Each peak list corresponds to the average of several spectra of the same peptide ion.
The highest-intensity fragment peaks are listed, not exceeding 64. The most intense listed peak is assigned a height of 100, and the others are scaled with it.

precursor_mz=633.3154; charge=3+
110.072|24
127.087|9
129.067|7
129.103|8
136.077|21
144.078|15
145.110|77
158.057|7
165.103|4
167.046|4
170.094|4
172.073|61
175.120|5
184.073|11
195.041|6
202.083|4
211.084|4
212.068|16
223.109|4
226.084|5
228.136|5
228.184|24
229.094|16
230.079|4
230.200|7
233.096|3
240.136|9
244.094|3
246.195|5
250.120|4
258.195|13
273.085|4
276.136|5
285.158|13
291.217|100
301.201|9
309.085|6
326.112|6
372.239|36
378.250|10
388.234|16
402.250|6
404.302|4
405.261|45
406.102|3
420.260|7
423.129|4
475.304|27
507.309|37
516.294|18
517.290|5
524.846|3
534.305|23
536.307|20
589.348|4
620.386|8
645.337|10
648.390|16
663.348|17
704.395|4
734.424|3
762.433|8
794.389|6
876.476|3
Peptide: (+144.10)-INYINNNNMEENK(+144.10) [very high, 99%]
Modified residues: an iTRAQ 4-plex tag on the N-terminus and an iTRAQ 4-plex tag on K13
Chemical formula: C74[13C]6H128N22[15N]2O27S
Theoretical neutral mass: 1896.9243 Da
Intensity explained: 57%
Backbone bonds with an ion: 10 of 12
Order not fixed by the main ion series: Y3-I4
Peaks accounted for:
136.077 Imm-Y
145.110 tag ion
226.084 int. EN-H2O
228.136 int. IN
229.094 int. NN
230.200 a1
244.094 int. EN
258.195 b1
291.217 y1
372.239 b2
388.234 y2-NH3
405.261 y2
507.309 a3
516.294 y3-H2O
517.290 b3-H2O
534.305 y3
620.386 a4
645.337 y4-H2O
648.390 b4
663.348 y4
762.433 b5
794.389 y5
876.476 b6

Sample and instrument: Organism of origin: Plasmodium falciparum. Fragmentation by HCD.